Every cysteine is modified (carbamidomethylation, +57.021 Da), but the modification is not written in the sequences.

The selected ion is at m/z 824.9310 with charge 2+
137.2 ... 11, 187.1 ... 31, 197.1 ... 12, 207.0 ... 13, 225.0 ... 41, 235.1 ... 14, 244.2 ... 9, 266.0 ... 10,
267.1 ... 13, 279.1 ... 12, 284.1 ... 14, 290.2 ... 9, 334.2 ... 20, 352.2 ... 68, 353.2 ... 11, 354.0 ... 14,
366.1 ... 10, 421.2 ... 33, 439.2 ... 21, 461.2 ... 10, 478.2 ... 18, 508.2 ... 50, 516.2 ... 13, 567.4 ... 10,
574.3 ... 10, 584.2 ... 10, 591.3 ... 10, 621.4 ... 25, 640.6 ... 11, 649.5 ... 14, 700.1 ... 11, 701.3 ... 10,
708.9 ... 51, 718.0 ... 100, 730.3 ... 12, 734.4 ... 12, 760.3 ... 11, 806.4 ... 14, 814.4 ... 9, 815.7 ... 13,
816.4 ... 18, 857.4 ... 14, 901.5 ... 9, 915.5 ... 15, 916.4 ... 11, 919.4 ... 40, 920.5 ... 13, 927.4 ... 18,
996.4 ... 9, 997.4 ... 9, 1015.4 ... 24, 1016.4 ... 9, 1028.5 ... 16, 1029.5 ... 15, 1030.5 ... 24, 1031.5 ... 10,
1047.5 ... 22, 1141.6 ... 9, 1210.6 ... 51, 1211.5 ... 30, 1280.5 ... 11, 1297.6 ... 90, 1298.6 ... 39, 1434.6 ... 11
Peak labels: 284.1 = y2 | 421.2 = y3 | 508.2 = y4 | 621.4 = y5 | 734.4 = y6 | 919.4 = y8 | 1047.5 = y9 | 1210.6 = y10 | 1297.6 = y11 | 649.5 = y11(2+) | 1434.6 = y12 | 718.0 = y12(2+) | 352.2 = b3 | 439.2 = b4 | 730.3 = b6 | 915.5 = b8 | 1028.5 = b9 | 1141.6 = b10 | 137.2 = y1-18 | 267.1 = y2-17 | 901.5 = y8-18 | 1030.5 = y9-17 | 708.9 = y12-18(2+) | 197.1 = b2-18 | 334.2 = b3-18 | 584.2 = b5-18 | 187.1 = a2 | 574.3 = a5 | 353.2 = b3 iso1 | 916.4 = b8 iso1 | 920.5 = y8 iso1 | 1031.5 = y9-17 iso1 | 1211.5 = y10 iso1 | 1298.6 = y11 iso1
Best hit: TIHSYQGQIISHEK[+8.0142] [almost certain, 99%]
Molecular formula: C66[13C]6H113N19[15N]2O23
Calculated mass: 1647.8460 Da
Mass error: +0.9 ppm
Matched intensity: 69%
Measured neutral mass: 1647.847 Da

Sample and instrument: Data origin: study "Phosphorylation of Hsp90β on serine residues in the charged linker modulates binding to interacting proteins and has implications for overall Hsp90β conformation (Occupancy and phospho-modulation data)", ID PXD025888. Sample organism: Homo sapiens. MS instrument: Orbitrap Fusion. Fragments were measured at unit resolution, so match them within 0.5 m/z.